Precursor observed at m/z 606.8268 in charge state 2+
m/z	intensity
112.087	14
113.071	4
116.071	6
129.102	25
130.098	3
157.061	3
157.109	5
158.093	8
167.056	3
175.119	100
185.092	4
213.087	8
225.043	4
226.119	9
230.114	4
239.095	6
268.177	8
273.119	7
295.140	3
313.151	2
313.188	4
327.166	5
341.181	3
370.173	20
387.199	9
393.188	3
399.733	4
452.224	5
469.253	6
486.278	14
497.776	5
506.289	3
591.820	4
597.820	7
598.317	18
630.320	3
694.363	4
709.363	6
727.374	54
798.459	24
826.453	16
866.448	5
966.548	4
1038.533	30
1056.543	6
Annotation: 112.087 -> immonium R-NH3, 157.109 -> y1-H2O, 158.093 -> y1-NH3, 175.119 -> y1, 185.092 -> int(PS), 213.087 -> int(PD), 273.119 -> y2-NH3, 313.151 -> b3-NH3, 341.181 -> int(PSGV), 370.173 -> y3-NH3, 387.199 -> y3, 469.253 -> b4-NH3, 486.278 -> b4, 497.776 -> y9-NH3^2, 506.289 -> y9^2, 597.820 -> precursor-H2O^2, 598.317 -> precursor-NH3^2, 630.320 -> y6, 798.459 -> a8, 826.453 -> b8, 866.448 -> y8-NH3, 1038.533 -> b10
Top hit: SNKRPSGVPDR - 0.99
Chemical formula: C49H85N19O17
Monoisotopic mass: 1211.6371 Da
Intensity explained: 64%
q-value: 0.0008
Taxon: Equus caballus
Observed mass: 1211.639 Da

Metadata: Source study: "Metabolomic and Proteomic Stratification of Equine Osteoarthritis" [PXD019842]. Organism of origin: Equus caballus. Cleavage enzyme: trypsin. For these measurements the instrument was Q Exactive.